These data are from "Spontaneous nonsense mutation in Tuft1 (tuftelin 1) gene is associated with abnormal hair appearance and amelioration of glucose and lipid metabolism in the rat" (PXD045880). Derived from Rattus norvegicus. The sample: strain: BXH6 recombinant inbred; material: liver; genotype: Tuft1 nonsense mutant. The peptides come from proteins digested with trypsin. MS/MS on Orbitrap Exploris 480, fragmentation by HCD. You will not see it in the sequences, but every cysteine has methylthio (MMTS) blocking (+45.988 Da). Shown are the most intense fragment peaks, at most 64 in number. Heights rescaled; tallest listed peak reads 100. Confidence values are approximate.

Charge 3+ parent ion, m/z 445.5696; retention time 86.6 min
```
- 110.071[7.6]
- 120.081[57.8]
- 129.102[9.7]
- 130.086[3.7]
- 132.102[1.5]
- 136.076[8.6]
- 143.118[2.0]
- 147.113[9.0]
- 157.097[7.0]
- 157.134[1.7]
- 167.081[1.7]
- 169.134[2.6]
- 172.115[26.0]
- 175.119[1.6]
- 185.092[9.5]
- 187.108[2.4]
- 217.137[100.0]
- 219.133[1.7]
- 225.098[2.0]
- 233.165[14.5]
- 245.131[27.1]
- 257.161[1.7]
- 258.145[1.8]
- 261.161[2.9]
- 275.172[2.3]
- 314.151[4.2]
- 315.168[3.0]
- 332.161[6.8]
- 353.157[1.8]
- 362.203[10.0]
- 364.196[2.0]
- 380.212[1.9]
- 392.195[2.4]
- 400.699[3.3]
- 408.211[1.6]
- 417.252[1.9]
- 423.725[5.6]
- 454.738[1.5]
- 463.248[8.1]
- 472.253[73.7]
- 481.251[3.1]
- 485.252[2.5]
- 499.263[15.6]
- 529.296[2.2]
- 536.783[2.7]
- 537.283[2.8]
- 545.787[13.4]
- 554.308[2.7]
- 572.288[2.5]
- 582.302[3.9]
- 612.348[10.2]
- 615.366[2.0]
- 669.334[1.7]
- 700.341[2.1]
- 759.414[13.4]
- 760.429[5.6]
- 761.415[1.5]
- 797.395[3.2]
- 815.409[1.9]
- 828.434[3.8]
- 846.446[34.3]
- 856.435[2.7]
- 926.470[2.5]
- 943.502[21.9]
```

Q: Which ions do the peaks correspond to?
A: 120.081 (immonium F) | 129.102 (y_1-H2O) | 130.086 (y_1-NH3) | 147.113 (y_1) | 217.137 (a_2) | 245.131 (b_2) | 364.196 (a_3) | 392.195 (b_3) | 423.725 (y_7 2+) | 463.248 (y_8-H2O 2+) | 472.253 (y_8 2+) | 536.783 (y_9-H2O 2+) | 537.283 (b_9 2+) | 545.787 (y_9 2+) | 572.288 (y_5-NH3) | 828.434 (y_7-H2O) | 846.446 (y_7) | 926.470 (y_8-NH3) | 943.502 (y_8)

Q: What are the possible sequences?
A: MLFPEKLDVDK
Match confidence: highly likely, 90%

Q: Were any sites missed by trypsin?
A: 1 in total, after K6.